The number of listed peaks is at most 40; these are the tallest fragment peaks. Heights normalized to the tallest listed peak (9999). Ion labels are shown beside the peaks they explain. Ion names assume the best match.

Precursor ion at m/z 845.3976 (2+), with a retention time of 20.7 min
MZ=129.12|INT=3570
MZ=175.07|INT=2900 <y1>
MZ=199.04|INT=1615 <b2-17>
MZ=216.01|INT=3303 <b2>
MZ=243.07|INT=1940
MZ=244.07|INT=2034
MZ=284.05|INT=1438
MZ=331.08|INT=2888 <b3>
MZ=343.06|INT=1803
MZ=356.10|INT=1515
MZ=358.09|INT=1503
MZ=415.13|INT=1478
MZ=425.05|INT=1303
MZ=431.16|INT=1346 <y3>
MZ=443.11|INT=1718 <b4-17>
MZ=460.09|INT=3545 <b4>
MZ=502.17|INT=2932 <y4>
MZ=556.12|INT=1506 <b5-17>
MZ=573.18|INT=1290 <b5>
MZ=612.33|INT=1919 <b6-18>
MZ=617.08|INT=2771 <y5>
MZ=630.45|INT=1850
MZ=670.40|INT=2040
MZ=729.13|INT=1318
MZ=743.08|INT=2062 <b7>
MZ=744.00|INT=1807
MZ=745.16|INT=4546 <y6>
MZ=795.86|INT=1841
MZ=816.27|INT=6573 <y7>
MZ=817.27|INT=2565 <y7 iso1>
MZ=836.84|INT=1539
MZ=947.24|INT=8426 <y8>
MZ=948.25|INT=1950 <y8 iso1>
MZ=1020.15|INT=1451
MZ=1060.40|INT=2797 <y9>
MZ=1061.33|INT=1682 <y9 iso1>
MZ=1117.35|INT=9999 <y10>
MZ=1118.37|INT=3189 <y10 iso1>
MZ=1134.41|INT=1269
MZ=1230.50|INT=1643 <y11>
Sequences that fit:
#1 SQDELGLMAQDAQQR	0.99
Modifications: none
Calculated mass: 1688.7788 Da
Backbone bonds with an ion: 12 of 14
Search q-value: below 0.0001
Measured neutral mass: 1688.781 Da
Stretches of unproven order: S1-Q2

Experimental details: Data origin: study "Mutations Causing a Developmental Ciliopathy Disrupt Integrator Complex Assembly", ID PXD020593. The study covers Drosophila melanogaster and Homo sapiens. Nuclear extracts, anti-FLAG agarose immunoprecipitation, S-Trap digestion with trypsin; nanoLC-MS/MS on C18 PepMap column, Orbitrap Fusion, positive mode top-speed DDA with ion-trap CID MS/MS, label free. Sample conditions: strain: S2. Proteolytic enzyme: trypsin. Source instrument: Orbitrap Fusion. Fragment m/z values are accurate only to about 0.5.